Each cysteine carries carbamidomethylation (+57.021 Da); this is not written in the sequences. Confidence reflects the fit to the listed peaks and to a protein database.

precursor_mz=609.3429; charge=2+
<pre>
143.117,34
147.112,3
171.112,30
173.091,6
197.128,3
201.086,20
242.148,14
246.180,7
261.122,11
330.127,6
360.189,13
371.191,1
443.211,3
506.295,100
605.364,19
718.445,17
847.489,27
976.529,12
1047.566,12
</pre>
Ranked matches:
* GLAEELVPYVK (almost certain)
Chemical formula: C57H92N12O17
Calculated mass: 1216.6703 Da
Mass error: +0.7 ppm
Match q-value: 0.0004
Fragment matches: y1 at 147.112, y2 at 246.180, y4 at 506.295, y5 at 605.364, y6 at 718.445, y7 at 847.489, y8 at 976.529, y9 at 1047.566, b2 at 171.112, b3 at 242.148, b4 at 371.191, a2 at 143.117, internal AE-28 at 173.091, internal VP at 197.128, internal AE at 201.086, internal PY at 261.122, internal AEE at 330.127, internal VPY at 360.189, internal LAEE at 443.211

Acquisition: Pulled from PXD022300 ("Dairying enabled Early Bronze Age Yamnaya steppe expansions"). Cleavage enzyme: trypsin. Data were collected on Q Exactive HF.